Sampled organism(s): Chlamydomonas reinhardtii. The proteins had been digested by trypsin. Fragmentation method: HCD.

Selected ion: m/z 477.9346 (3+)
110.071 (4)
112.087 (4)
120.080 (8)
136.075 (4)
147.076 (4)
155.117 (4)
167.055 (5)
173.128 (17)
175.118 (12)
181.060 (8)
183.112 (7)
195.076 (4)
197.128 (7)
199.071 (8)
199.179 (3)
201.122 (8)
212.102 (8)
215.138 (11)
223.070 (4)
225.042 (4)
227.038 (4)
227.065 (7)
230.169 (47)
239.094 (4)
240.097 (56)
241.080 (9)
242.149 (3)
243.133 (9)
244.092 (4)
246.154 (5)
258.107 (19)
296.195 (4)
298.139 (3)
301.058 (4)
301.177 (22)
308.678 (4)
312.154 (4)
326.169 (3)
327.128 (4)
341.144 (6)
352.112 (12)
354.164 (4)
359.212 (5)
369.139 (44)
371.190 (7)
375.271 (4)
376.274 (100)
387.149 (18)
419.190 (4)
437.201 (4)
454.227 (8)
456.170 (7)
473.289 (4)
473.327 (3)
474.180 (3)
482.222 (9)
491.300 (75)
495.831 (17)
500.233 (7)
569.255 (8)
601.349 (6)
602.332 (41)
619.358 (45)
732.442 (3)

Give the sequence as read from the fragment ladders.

Neutral precursor mass: 1430.782 Da, from m/z 477.9346 at charge 3+.

The y series goes from the C-terminus, and its starting value is water plus a proton (19.018):
y1 376.274: +357.256 = K(+229.16)
y2 491.300: +115.026 = D
y3 619.358: +128.058 = Q
y4 732.442: +113.084 = L/I
Mass difference, last y ion to MH+: 699.35 = a gap that this step does not resolve

b ions read from the N-terminal end; the starting point is a proton (1.007):
b2 258.107: +257.100 = a gap consistent with A + W, or C(+57.02) + P, or E + Q
b3 387.149: +129.042 = E
b4 500.233: +113.084 = L/I

Joining the ladders at b 500.233 and y 732.442: 200.12 = a gap consistent with L/I + S, or T + V

So far the sequence reads [gap 257.100]EL[gap 200.12]LQDK[TMT6plex], with masses in place of the unread parts. Any L could be I.

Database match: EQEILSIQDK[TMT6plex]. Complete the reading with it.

257.100: EQ, 257.101 by calculation
200.12: LS, 200.116 by calculation
Whole peptide: calculated 1430.782 Da, measured 1430.782.

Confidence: very high, 99%
Fragment ions: 376.274 -> y1 | 491.300 -> y2 | 246.154 -> y2++ | 619.358 -> y3 | 732.442 -> y4 | 258.107 -> b2 | 387.149 -> b3 | 500.233 -> b4 | 473.289 -> y2-H2O | 601.349 -> y3-H2O | 602.332 -> y3-NH3 | 301.177 -> y3-H2O++ | 240.097 -> b2-H2O | 241.080 -> b2-NH3 | 369.139 -> b3-H2O | 482.222 -> b4-H2O | 173.128 -> LS-CO internal | 183.112 -> LS-H2O internal | 201.122 -> LS internal | 215.138 -> EI-CO internal | 242.149 -> IQ internal | 243.133 -> EI internal | 244.092 -> QD internal | 371.190 -> QEI internal | 230.169 -> tag ion